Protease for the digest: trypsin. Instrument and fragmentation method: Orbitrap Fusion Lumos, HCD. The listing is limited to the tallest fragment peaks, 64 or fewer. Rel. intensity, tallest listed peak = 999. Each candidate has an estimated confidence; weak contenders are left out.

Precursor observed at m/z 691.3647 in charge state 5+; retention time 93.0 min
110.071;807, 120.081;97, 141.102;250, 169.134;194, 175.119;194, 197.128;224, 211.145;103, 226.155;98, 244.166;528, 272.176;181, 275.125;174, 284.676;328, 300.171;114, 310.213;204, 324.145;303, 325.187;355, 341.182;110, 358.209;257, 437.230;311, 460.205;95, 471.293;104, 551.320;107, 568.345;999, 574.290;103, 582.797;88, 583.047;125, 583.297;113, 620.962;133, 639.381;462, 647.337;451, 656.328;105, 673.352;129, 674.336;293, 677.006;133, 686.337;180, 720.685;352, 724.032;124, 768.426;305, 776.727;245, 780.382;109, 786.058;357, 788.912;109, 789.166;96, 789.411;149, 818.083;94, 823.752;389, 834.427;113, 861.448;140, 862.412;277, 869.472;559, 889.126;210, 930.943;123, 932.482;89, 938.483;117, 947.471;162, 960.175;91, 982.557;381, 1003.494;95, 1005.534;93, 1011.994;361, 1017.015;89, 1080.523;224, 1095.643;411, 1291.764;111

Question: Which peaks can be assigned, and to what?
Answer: y5 (568.345), imm. H (110.071), y8 (869.472), y2 (244.166), y6 (639.381), y10 (1095.643), y9 (982.557), b16++ (1011.994), internal PLN (325.187), b17+++ (720.685), y5++ (284.676), b3 (437.230), y7 (768.426), internal WH (324.145), y3 (358.209), b17++ (1080.523), a2 (272.176), internal HH (275.125), b15++ (947.471), b2 (300.171), b13++ (834.427), y3-NH3 (341.182), y5-NH3 (551.320), y4 (471.293), b4 (574.290), internal PL (211.145), y2-H2O (226.155), imm. F (120.081)

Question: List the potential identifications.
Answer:
#1 IWHHTFYNELRVAPEEHPTLLTEAPLNPK, 90%

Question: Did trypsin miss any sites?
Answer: 1: after R11.

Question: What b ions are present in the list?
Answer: b2, b3, b4, b13, b15, b16 and b17.

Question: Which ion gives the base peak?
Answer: The identity of the m/z 568.345 peak is y5: the last 5 residues (PLNPK), charge 1+.

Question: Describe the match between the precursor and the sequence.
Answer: The calculated m/z comes out at 691.3608, for an error of +5.6 ppm.